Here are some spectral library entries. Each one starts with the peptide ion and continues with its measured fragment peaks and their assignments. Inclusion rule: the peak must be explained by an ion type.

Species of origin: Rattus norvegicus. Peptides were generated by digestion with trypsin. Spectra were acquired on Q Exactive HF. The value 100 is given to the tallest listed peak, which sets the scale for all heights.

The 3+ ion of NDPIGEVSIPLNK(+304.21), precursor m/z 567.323
```
Peak: 183.149, Intensity: 67 "internal PI-CO"
Peak: 187.071, Intensity: 4 "internal GE"
Peak: 202.082, Intensity: 7 "a2"
Peak: 211.144, Intensity: 28 "internal PI"
Peak: 230.077, Intensity: 11 "b2"
Peak: 268.166, Intensity: 8 "internal PIG"
Peak: 286.140, Intensity: 3 "internal GEV"
Peak: 305.214, Intensity: 12 "whole tag"
Peak: 310.104, Intensity: 4 "b3-NH3"
Peak: 325.187, Intensity: 6 "internal PLN"
Peak: 326.170, Intensity: 6 "internal DPI"
Peak: 327.130, Intensity: 15 "b3"
Peak: 397.209, Intensity: 25 "internal PIGE"
Peak: 412.219, Intensity: 4 "a4"
Peak: 423.187, Intensity: 4 "b4-NH3"
Peak: 440.214, Intensity: 4 "b4"
Peak: 451.320, Intensity: 34 "y1"
Peak: 496.277, Intensity: 9 "internal PIGEV"
Peak: 497.236, Intensity: 5 "b5"
Peak: 548.336, Intensity: 9 "y2-NH3"
Peak: 565.363, Intensity: 100 "y2"
Peak: 583.308, Intensity: 8 "internal PIGEVS"
Peak: 626.278, Intensity: 16 "b6"
Peak: 661.420, Intensity: 3 "y3-NH3"
Peak: 678.447, Intensity: 40 "y3"
Peak: 725.347, Intensity: 9 "b7"
Peak: 758.473, Intensity: 9 "y4-NH3"
Peak: 775.500, Intensity: 84 "y4"
Peak: 794.367, Intensity: 9 "b8-H2O"
Peak: 812.378, Intensity: 7 "b8"
```
Conf.: very strong, 99%